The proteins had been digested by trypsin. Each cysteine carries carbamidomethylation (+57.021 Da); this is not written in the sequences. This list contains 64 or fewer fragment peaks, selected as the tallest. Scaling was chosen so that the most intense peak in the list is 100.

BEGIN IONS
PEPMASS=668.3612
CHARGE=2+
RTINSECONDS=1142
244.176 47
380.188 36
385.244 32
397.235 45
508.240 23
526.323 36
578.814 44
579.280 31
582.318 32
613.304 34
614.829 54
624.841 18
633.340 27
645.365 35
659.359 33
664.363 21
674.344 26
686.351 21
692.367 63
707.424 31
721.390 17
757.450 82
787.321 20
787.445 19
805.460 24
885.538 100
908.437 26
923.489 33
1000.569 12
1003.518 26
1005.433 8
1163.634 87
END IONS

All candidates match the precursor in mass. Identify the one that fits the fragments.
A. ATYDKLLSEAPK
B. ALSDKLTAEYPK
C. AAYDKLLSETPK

(A)

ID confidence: 99%
Ions assigned:
* 508.240 = int. TYDK
* 579.280 = b5
* 582.318 = y10²⁺
* 659.359 = precursor-H2O²⁺
* 674.344 = b6-H2O
* 692.367 = b6
* 757.450 = y7
* 787.445 = b7-H2O
* 805.460 = b7
* 885.538 = y8
* 1000.569 = y9
* 1003.518 = b9-H2O
* 1163.634 = y10